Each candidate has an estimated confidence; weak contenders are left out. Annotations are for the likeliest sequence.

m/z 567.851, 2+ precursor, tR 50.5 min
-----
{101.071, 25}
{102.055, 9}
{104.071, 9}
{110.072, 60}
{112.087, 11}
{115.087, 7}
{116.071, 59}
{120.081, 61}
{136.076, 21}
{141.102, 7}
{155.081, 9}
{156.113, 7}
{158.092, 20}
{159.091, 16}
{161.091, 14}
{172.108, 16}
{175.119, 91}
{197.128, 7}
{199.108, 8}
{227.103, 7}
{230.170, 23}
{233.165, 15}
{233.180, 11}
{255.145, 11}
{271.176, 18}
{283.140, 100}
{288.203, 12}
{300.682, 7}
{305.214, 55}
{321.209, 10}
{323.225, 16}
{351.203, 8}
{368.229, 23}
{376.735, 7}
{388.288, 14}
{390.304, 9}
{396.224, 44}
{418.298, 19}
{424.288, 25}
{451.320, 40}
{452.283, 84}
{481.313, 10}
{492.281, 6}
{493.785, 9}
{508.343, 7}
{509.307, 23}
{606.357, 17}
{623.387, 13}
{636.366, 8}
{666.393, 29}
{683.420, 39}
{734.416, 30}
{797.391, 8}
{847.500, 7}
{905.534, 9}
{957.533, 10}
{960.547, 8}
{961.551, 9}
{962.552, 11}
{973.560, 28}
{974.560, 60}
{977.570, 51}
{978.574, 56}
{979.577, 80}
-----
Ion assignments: 175.119 y1 | 288.203 y2 | 683.420 y6 | 452.283 b1 | 606.357 b3 | 734.416 b4 | 847.500 b5 | 158.092 y1-17 | 271.176 y2-17 | 666.393 y6-17 | 424.288 a1 | 283.140 int(PGQ) | 396.224 int(PGQI) | 509.307 int(PGQIL) | 101.071 imm(Q) | 112.087 imm(R-17) | 120.081 imm(F) | 305.214 tag ion
Proposed peptide: [TMTpro]-FPGQILR, 95%
Mods: a TMTpro tag on the N-terminus; Theoretical neutral mass: 1133.6882 Da; Matched intensity: 45%; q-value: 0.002; Source protein: tRNA (adenine(58)-N(1))-methyltransferase, mitochondrial (TRMT61B, Q9BVS5); Residues: 196-202; Species: Homo sapiens; Measured neutral mass: 1133.687 Da; Order not shown by the fragments: P2-G3

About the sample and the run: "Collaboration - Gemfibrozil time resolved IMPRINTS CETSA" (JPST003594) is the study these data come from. Source organism: Homo sapiens. The sample: strain: PC3; fraction: 17. Protease for the digest: trypsin. Fragmentation: HCD; instrument: Q Exactive.